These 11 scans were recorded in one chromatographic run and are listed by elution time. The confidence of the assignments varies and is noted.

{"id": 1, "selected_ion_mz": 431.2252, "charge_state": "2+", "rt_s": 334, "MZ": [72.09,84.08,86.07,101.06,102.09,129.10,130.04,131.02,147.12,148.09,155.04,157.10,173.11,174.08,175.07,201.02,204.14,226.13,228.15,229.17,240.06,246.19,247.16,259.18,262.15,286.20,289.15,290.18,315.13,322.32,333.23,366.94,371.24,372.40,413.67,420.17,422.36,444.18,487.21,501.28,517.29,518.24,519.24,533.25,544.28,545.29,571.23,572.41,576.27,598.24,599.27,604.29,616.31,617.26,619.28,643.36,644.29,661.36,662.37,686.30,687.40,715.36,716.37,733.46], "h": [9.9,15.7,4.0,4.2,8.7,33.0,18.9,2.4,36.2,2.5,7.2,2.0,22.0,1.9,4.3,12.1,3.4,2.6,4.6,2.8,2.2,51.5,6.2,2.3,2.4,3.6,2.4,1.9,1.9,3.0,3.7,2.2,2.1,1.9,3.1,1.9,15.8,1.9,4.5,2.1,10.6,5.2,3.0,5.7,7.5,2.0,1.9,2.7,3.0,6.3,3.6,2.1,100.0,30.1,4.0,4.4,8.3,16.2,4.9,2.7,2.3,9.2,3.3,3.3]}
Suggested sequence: ERGTGDVK (weak); or REQSDVK (weak)
More than one sequence is compatible with the scan.
Assignments (first sequence):
72.09  Imm-V
102.09  a1
129.10  y1-H2O
147.12  y1
228.15  y2-H2O
246.19  y2
286.20  b2
422.36  p-H2O²⁺
444.18  b4
576.27  y6
598.24  b6-H2O
616.31  b6
617.26  b6 M+1
715.36  b7
716.37  b7 M+1

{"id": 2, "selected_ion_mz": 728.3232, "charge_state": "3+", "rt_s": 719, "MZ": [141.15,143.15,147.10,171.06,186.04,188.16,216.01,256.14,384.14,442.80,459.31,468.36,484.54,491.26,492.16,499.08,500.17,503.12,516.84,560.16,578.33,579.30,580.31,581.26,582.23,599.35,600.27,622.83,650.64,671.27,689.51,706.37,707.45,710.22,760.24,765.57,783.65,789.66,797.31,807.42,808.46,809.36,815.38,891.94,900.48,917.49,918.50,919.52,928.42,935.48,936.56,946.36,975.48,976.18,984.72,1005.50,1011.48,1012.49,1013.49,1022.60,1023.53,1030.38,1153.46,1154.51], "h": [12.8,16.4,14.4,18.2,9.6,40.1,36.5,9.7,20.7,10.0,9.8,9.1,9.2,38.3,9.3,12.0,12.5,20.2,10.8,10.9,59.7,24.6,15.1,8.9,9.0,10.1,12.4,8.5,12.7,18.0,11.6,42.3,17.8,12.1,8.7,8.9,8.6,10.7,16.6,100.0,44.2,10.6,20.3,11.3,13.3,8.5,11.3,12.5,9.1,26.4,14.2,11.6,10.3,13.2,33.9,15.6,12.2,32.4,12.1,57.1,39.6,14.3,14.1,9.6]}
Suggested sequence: unassigned

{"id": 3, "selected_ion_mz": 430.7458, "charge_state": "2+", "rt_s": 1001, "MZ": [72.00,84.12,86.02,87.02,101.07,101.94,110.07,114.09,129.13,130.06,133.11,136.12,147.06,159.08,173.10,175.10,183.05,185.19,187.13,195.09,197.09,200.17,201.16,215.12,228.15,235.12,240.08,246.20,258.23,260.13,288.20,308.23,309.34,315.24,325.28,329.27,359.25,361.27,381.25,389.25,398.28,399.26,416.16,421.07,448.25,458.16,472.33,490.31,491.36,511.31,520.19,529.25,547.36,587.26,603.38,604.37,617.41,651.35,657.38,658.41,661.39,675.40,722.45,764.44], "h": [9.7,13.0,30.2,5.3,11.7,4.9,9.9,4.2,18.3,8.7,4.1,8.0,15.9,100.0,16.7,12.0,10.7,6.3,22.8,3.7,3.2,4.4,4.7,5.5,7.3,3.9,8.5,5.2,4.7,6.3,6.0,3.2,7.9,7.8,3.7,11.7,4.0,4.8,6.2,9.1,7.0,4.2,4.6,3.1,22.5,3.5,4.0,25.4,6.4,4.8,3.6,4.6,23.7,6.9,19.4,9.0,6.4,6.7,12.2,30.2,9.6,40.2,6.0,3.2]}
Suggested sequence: EQITTLR (moderate)
Assignments:
86.02  Imm-L/I
175.10  y1
240.08  b2-H2O
258.23  b2
288.20  y2
389.25  y3
490.31  y4
491.36  y4 M+1
603.38  y5
604.37  y5 M+1

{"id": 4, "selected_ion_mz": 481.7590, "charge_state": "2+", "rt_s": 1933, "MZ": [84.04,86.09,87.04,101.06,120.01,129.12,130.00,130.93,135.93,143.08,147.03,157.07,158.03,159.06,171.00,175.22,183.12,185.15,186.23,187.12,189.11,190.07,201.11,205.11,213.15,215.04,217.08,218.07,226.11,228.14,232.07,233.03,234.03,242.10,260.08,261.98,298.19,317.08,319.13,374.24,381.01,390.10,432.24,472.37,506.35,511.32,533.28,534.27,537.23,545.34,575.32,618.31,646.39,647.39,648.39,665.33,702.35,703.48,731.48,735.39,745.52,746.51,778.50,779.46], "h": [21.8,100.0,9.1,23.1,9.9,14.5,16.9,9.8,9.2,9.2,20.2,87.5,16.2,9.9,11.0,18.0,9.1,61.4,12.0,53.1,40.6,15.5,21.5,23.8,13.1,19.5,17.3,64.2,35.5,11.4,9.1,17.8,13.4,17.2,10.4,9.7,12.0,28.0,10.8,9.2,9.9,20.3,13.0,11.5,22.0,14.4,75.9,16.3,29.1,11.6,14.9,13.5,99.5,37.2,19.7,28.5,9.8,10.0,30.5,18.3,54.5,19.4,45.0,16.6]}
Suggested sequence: GC[+57.0215]VITISGR (very strong)
Theoretical neutral mass: 961.5015 Da; Protein match: Cytosolic acyl coenzyme A thioester hydrolase (ACOT7, O00154); Order not fixed by the main ion series: G1-C2
Assignments:
86.09  Imm-L/I
157.07  y1-H2O
175.22  y1
218.07  b2
232.07  y2
317.08  b3
319.13  y3
432.24  y4
533.28  y5
534.27  y5 M+1
646.39  y6
647.39  y6 M+1
731.48  b7
745.52  y7
746.51  y7 M+1

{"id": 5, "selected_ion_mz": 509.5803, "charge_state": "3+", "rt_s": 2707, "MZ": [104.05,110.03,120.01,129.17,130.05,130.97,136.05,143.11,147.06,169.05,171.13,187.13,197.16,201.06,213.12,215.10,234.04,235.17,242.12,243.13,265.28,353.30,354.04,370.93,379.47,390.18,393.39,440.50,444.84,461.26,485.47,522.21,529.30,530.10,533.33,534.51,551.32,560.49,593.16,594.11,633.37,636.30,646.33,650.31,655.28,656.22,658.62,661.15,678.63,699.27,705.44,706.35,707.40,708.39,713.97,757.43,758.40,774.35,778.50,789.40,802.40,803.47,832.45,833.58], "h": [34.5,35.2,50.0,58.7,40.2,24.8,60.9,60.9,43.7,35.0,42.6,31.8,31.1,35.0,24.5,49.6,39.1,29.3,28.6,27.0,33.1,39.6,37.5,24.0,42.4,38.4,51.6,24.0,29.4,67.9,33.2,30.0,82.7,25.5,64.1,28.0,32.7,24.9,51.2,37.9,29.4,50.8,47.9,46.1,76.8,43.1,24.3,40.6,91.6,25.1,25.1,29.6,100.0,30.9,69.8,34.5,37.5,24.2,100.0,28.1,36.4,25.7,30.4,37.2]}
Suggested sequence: NPENHDIANEVFK (very strong)
Theoretical neutral mass: 1525.7161 Da; Protein match: Sacsin (SACS, Q9NZJ4); Order not fixed by the main ion series: N1-P2, E3-A8, V11-F12
Assignments:
110.03  Imm-H
120.01  Imm-F
129.17  y1-H2O
147.06  y1
354.04  b6²⁺ or y6²⁺
393.39  y3
522.21  y4
636.30  y5
658.62  y11²⁺

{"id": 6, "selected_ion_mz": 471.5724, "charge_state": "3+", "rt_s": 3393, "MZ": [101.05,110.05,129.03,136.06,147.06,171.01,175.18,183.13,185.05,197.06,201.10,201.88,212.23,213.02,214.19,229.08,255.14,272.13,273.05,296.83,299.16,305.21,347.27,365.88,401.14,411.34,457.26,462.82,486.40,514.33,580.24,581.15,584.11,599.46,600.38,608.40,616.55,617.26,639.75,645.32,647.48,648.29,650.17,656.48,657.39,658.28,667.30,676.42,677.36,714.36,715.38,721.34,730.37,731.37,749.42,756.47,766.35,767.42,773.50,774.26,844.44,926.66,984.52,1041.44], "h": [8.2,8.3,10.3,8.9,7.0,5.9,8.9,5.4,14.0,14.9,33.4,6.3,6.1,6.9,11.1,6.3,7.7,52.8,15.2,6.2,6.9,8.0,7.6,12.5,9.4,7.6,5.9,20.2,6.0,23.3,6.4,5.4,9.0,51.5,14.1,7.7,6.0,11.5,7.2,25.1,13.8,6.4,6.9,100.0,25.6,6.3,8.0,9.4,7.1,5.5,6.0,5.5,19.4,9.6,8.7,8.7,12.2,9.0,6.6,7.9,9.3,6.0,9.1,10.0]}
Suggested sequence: LVDVDGDEAGVPAR (weak); or AEAAVESAVAGPQGR (very weak)
More than one sequence is compatible with the scan.
Assignments (first sequence):
175.18  y1
185.05  a2
213.02  b2
214.19  b4²⁺
229.08  y2-NH3
272.13  b5²⁺
486.40  b10²⁺
514.33  a5
584.11  b12²⁺
599.46  b6
600.38  b6 M+1
714.36  b7

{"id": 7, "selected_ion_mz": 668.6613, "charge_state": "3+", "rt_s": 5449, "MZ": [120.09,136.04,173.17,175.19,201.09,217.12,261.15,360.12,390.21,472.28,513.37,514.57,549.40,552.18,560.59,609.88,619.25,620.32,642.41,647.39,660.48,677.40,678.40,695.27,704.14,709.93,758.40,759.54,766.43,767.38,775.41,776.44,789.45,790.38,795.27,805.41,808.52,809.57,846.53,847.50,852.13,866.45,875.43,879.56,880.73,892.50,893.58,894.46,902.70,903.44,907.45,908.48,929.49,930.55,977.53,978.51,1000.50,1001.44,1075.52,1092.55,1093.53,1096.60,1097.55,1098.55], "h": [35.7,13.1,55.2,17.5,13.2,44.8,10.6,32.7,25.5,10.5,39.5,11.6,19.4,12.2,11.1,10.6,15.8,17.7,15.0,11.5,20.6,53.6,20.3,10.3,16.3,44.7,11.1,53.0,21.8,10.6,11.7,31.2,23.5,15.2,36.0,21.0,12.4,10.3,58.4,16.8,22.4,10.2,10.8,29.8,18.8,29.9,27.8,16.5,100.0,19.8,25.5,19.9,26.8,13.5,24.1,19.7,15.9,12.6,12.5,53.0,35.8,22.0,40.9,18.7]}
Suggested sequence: DKTGSSAQKSLSEYNNFK (very strong)
Theoretical neutral mass: 2002.9596 Da; Protein match: DNA-directed RNA polymerase II subunit RPB1 (POLR2A, P24928); Order not fixed by the main ion series: D1-T3, G4-A7, S10-L11, S12-E13, Y14-F17
Assignments:
120.09  Imm-F
136.04  Imm-Y
173.17  b3²⁺
390.21  y3-H2O
472.28  b5-NH3
552.18  b11²⁺
647.39  b7
660.48  b13²⁺
758.40  y13²⁺ or b8-NH3
775.41  b8
903.44  b9
929.49  b17²⁺

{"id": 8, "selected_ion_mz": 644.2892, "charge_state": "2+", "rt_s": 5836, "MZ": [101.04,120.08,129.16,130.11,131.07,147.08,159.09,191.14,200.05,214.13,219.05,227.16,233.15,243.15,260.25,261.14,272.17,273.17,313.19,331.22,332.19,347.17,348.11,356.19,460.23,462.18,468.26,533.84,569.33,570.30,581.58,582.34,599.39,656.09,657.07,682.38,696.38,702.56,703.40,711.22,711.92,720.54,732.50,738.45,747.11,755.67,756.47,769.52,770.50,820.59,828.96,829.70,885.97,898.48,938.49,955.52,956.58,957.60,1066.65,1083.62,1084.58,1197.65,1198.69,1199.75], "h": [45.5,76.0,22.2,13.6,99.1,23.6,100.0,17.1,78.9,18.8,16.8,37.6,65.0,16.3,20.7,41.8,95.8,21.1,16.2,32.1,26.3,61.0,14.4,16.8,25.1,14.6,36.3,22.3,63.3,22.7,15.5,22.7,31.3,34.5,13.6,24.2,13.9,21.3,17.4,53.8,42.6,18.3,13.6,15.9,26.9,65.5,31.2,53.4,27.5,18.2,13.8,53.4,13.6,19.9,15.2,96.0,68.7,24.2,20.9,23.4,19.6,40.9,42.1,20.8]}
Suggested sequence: SMIM[+15.9949]FGSQENK (strong)
Theoretical neutral mass: 1286.5635 Da; Protein match: E3 ubiquitin-protein ligase UBR5 (UBR5, O95071); Order not fixed by the main ion series: S1-M2, I3-Q8
Assignments:
120.08  Imm-F
129.16  y1-H2O
147.08  y1
191.14  a2
219.05  b2
243.15  y2-H2O
261.14  y2
898.48  b8
938.49  y8-H2O

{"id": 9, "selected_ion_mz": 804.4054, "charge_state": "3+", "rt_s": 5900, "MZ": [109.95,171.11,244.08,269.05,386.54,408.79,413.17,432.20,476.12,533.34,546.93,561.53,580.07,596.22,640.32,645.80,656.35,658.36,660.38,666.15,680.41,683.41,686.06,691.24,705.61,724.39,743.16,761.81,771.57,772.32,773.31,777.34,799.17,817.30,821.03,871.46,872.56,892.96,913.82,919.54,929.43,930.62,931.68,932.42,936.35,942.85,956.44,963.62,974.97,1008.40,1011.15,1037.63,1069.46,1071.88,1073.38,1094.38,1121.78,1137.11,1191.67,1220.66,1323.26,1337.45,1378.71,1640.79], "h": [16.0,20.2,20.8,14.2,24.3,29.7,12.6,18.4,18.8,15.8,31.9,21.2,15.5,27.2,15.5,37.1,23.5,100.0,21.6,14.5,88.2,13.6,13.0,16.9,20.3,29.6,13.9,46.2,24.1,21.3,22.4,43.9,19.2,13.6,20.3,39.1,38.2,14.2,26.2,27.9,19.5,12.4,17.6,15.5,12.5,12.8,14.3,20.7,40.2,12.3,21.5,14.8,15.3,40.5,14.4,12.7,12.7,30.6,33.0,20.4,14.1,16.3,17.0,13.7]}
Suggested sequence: DSPLEHHLYVVSYVNPGEVTR (very strong)
Theoretical neutral mass: 2410.1917 Da; Protein match: Dipeptidyl peptidase 8 (DPP8, Q6V1X1); Order not fixed by the main ion series: D1-L4, E5-H7, S12-Y13, P16-R21
Assignments:
109.95  Imm-H
408.79  b7²⁺
413.17  b4
546.93  b9²⁺
561.53  y10²⁺ or y5
596.22  b10²⁺
640.32  y6-H2O
645.80  b11²⁺
658.36  y6
660.38  y12²⁺
680.41  b12-H2O²⁺
761.81  b13-H2O²⁺
772.32  y7
871.46  y8
929.43  b8
930.62  b8 M+1
1121.78  y10
1191.67  b10
1220.66  y11

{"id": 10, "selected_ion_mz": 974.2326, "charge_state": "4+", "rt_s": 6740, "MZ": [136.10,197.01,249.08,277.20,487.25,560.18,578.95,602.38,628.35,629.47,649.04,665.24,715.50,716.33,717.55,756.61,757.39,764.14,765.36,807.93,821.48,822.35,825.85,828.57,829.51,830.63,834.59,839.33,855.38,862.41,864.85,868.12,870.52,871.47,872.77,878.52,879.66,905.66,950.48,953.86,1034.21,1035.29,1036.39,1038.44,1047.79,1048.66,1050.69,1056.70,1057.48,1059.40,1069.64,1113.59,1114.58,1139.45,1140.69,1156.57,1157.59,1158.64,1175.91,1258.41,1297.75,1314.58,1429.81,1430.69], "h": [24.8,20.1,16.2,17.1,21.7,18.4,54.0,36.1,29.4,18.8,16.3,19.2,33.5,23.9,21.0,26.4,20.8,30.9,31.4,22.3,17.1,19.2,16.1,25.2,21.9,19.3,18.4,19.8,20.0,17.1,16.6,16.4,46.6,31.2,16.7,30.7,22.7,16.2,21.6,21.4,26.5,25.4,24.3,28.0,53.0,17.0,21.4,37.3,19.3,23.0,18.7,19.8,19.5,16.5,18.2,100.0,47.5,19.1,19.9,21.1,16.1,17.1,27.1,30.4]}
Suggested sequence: LVQGISFSQPTC[+57.0215]PDHMLLNSQLLGTPGSSQNPWQR (strong)
Theoretical neutral mass: 3892.8989 Da; Protein match: Serine/threonine-protein kinase Chk1 (CHEK1, O14757); Order not fixed by the main ion series: L1-F7, S8-H15, M16-N19, Q21-L23, G24-T25, G27-S29, Q30-R35
Assignments:
578.95  y10²⁺
828.57  y6
834.59  b15²⁺
878.52  y16²⁺
1050.69  y28³⁺
1059.40  y9
1113.59  b20²⁺
1139.45  y10-NH3
1140.69  b11-H2O
1156.57  y10
1157.59  y10 M+1
1314.58  y12

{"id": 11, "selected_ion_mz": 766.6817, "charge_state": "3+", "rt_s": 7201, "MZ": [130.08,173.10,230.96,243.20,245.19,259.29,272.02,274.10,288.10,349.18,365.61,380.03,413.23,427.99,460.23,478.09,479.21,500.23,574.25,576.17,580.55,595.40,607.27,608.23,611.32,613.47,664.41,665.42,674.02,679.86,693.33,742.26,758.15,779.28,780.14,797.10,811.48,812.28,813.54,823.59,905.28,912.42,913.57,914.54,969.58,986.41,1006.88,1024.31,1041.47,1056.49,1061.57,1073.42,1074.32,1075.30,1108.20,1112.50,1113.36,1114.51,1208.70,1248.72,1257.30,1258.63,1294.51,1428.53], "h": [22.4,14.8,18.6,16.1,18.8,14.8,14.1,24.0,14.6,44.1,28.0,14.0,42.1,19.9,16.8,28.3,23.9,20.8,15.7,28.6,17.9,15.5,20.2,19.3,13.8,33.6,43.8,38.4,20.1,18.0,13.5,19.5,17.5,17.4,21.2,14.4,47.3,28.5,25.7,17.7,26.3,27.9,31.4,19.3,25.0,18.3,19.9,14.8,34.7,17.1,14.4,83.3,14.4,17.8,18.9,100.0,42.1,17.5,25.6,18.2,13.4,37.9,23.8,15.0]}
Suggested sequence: EEEGESPLDSLAETFWETTK (very strong)
Theoretical neutral mass: 2297.0223 Da; Protein match: Tripeptidyl-peptidase 2 (TPP2, P29144); Order not fixed by the main ion series: E1-E5, S6-P7, L8-D9, T18-K20
Assignments:
130.08  y1-NH3 or b2²⁺
349.18  y3
460.23  y4-H2O
478.09  y4
574.25  b5
613.47  y10²⁺
664.41  y5
758.15  b7
811.48  y6
912.42  y7
986.41  b9
1041.47  y8
1073.42  b10
1074.32  b10 M+1
1112.50  y9
1113.36  y9 M+1

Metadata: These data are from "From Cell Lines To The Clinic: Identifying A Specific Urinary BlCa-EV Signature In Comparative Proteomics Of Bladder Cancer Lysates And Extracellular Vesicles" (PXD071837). Source organism: Homo sapiens. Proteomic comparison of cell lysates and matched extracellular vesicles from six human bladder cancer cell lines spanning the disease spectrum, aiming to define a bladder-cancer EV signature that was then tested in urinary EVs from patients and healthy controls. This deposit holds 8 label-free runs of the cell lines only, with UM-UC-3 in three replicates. The protease here was trypsin. Mass spectrometer: Orbitrap Eclipse. Fragmentation method: HCD. MS2 resolution: low (0.5 m/z tolerance).